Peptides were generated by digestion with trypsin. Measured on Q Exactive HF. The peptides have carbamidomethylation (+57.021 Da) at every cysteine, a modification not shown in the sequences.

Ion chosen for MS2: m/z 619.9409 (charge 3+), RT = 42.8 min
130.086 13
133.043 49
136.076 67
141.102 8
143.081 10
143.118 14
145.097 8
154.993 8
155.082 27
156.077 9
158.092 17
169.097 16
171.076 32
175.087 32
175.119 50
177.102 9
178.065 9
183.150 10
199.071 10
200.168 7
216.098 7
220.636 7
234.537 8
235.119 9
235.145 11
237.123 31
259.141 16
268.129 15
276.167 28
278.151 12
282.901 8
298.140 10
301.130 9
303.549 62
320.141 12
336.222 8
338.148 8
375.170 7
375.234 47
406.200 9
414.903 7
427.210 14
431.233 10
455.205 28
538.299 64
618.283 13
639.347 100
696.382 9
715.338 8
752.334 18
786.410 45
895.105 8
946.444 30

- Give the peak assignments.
  175.119 is y1 +R; 276.167 is y2 +T; 375.234 is y3 +V; 538.299 is y4 +Y; 639.347 is y5 +T; 786.410 is y6 +F; 946.444 is y7 +C; 155.082 is b2 +GP; 455.205 is b4 +YH; 752.334 is b7 +PAE; 158.092 is y1-NH3; 259.141 is y2-NH3; 427.210 is a4; 141.102 is int PA-CO; 169.097 is int PA; 235.119 is int HP; 298.140 is int PAE; 301.130 is int YH; 133.043 is Imm-C(cam); 136.076 is Imm-Y

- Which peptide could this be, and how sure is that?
  GPYHPAECCFTYVTR, high

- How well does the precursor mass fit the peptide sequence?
  Theoretical m/z = 619.9398, thus error = +1.9 ppm.